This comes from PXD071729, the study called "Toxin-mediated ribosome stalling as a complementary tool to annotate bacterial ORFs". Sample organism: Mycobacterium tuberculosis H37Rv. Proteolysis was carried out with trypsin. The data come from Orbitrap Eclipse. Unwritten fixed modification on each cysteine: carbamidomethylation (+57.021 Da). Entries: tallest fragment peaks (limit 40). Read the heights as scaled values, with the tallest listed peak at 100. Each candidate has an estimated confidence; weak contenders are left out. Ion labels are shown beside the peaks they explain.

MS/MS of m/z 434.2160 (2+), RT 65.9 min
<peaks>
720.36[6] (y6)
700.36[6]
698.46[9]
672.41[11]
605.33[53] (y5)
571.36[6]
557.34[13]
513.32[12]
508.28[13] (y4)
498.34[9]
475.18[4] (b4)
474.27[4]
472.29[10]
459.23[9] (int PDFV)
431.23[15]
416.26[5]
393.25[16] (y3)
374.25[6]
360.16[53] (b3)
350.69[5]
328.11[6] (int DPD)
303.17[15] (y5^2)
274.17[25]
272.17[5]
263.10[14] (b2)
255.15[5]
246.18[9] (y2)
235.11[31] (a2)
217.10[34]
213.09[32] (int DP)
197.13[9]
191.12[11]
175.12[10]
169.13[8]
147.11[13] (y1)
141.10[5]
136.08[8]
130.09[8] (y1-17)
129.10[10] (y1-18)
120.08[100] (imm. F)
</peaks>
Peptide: FDPDFVK
ID confidence: 0.99
Alternatives: none in contention
Elemental formula: C42H58N8O12; Calculated monoisotopic mass: 866.4174 Da; Precursor error: +0.0 ppm; Share of listed intensity explained: 63%; Organism: Mycobacterium tuberculosis; Residues the ladder does not order: none